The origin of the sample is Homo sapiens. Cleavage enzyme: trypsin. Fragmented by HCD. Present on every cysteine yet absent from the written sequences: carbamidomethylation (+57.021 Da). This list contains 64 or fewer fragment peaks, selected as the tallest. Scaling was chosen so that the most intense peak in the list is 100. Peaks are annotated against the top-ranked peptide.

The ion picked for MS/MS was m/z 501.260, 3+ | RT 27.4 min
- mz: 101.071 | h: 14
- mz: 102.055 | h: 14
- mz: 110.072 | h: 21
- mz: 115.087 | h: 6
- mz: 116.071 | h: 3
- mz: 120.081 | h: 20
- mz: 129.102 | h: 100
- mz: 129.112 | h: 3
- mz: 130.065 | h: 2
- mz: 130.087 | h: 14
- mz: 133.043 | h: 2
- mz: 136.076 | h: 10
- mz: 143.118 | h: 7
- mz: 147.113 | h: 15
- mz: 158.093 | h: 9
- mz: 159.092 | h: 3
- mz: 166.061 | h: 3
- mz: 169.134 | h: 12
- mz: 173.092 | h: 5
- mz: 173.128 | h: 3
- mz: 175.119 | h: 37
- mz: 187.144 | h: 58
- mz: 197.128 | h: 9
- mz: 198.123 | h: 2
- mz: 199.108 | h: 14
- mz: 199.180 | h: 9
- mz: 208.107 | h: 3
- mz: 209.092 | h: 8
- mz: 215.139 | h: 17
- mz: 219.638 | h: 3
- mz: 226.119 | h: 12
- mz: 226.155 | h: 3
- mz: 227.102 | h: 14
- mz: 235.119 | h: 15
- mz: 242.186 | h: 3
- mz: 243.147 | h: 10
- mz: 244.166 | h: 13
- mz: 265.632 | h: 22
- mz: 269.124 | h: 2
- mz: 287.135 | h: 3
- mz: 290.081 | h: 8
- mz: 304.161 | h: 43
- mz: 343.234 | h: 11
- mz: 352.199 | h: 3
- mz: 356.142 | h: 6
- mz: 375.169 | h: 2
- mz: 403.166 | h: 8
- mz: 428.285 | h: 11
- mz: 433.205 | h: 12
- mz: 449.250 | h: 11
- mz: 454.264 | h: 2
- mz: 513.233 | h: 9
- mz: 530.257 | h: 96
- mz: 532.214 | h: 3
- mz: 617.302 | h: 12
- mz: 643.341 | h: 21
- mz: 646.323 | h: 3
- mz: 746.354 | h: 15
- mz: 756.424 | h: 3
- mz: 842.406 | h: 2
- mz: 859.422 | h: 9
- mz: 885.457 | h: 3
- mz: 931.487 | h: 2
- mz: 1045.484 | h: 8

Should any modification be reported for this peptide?
No, none to report.

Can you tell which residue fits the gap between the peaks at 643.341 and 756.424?
The distance between the peaks is 113.083, which fits the residue mass of leucine or isoleucine (L/I), 113.084.

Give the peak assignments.
y1 +R (175.119); y2 +E (304.161); y3 +E (433.205); y4 +P (530.257); y4^2+ (265.632); y5 +L (643.341); y6 +I (756.424); y7 +E (885.457); b2 +TL (215.139); b5 +NKC (617.302); b6 +E (746.354); y1-NH3 (158.093); y2-NH3 (287.135); y4-NH3 (513.233); b2-H2O (197.128); b7-NH3 (842.406); a2 (187.144); int. PE-CO (199.108); int. PE-H2O (209.092); int. PE (227.102); int. NK (243.147); int. CE (290.081); int. PEE (356.142); int. CEI (403.166); int. NKCE (532.214); imm E (102.055); imm R (129.112); imm C(cam) (133.043)

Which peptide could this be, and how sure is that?
#1 TLNKCEILPEER, probability 99%

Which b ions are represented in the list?
b2, b5 and b6.